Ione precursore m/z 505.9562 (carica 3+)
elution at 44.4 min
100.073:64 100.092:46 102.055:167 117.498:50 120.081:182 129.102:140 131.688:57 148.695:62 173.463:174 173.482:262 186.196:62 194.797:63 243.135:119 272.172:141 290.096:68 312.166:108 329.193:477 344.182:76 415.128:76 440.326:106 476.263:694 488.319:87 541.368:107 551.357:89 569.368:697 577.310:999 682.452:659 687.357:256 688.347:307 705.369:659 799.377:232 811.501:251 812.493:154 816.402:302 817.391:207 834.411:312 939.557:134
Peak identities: 102.055 is Imm-E | 120.081 is Imm-F | 243.135 is int(LE) | 272.172 is y2 | 312.166 is y3-NH3 | 329.193 is y3 | 344.182 is y6-H2O++ | 440.326 is b4 | 476.263 is y4 | 551.357 is b5-H2O | 569.368 is b5 | 577.310 is y5 | 682.452 is b6 | 687.357 is y6-H2O | 688.347 is y6-NH3 | 705.369 is y6 | 811.501 is b7 | 816.402 is y7-H2O | 817.391 is y7-NH3 | 834.411 is y7 | 939.557 is b8
Shortlist:
* KVVLEIEQTFGPR - 0.99
Theoretical neutral mass: 1514.8457 Da | Precursor error: +0.7 ppm | Matched intensity: 80% | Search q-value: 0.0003 | Protein: Serpine1 like protein (oga1, B6K6P6) | Residues: 224-236 | Observed mass: 1514.847 Da | Residues the ladder does not order: K1-L4, P12-R13

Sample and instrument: Sample origin: Schizosaccharomyces japonicus. The study asks which proteins stably or transiently associate with the nuclear poly(A)-binding protein Pab2 in fission yeast Schizosaccharomyces japonicus, as part of work on Pab2's role in centromeric heterochromatin. Biotinylated proteins from a strain expressing Pab2-TurboID were compared with those from the untagged parental strain. Sample conditions: material: vegetative cells; genotype: Pab2-TurboID fusion; treatment: bait: Pab2-TurboID proximity labeling; extract: streptavidin enrichment of biotinylated proteins. Digestion: trypsin. Fragment spectra were generated by HCD and measured on Orbitrap Fusion.